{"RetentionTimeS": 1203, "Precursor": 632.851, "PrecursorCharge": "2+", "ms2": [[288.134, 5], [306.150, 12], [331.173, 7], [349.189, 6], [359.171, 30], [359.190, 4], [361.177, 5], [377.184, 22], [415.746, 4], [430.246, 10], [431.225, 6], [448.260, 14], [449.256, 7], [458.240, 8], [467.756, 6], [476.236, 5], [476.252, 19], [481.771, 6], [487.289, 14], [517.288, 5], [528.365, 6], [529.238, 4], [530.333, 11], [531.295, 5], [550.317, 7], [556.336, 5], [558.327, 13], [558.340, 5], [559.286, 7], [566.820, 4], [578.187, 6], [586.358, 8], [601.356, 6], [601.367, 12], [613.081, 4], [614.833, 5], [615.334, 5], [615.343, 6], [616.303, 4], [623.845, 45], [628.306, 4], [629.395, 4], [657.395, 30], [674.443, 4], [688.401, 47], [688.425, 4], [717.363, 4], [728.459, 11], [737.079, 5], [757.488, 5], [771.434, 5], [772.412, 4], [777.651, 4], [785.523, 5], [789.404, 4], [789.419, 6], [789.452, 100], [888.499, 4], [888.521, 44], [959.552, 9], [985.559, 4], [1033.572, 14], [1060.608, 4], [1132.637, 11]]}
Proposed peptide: FGTAVTSAKVAVN, probability 0.99
Mods: none
Formula: C56H93N15O18
Calculated monoisotopic mass: 1263.6823 Da
Backbone bonds with an ion: 10 of 12
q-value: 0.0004
Protein: Serine hydrolase BPHL (Bphl, Q8R164)
Protein positions: 35-47
Measured neutral mass: 1263.687 Da
Stretches of unproven order: F1-G2, K9-V10
Labelled peaks: 530.333 y(5) | 601.367 y(6) | 688.401 y(7) | 789.452 y(8) | 888.521 y(9) | 959.552 y(10) | 1060.608 y(11) | 306.150 b(3) | 377.184 b(4) | 476.252 b(5) | 481.771 b(10)(2+) | 1033.572 b(11) | 517.288 b(11)(2+) | 1132.637 b(12) | 566.820 b(12)(2+) | 771.434 y(8)-H2O | 772.412 y(8)-NH3 | 550.317 y(12)-H2O(2+) | 288.134 b(3)-H2O | 359.171 b(4)-H2O | 458.240 b(5)-H2O | 559.286 b(6)-H2O | 717.363 b(8)-H2O | 349.189 a(4) | 448.260 a(5) | 623.845 prec-H2O(2+)

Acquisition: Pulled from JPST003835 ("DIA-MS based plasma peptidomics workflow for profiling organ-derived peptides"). Biological source: Mus musculus. Conditions of this sample: material: liver; extract: endogenous peptide extract. The peptides were analyzed without enzymatic digestion. Note that the instrument was timsTOF HT.